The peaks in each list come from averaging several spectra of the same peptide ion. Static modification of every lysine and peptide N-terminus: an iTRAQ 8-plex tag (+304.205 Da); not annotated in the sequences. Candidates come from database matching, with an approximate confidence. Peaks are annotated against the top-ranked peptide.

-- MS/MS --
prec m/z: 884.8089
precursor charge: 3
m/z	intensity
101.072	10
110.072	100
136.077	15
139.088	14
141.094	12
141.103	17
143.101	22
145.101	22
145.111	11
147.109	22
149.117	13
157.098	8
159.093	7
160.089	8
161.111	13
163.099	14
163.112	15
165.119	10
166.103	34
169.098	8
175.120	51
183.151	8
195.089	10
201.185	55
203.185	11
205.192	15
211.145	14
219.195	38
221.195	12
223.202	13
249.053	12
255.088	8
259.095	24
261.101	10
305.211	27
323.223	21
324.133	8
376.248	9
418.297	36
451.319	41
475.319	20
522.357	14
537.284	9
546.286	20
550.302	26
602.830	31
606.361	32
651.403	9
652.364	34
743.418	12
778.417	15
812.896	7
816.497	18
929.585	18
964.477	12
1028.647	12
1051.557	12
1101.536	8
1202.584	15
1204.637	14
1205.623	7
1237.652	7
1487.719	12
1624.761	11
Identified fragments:
mz,ion
175.120,y1 +R
550.302,y4 +IFD
778.417,y6 +ID
964.477,y8 +AD
1101.536,y9 +H
1202.584,y10 +T
1487.719,y13 +GEV
1624.761,y14 +H
812.896,y14^2
418.297,b1 +I
475.319,b2 +G
606.361,b3 +M
816.497,b5 +PL
929.585,b6 +L
1028.647,b7 +V
324.133,internal HGE
110.072,imm H
305.211,intact tag
Candidate: IGMPLLVHGEVTHADIDIFDR
Posterior probability: 99%
Modified residues: only the fixed ones; Chemical formula: C112[13C]7H190N31[15N]O34S; Bonds covered: 13 of 20; Protein's organism: Escherichia coli

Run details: Sample from Escherichia coli. Precursors were fragmented using HCD.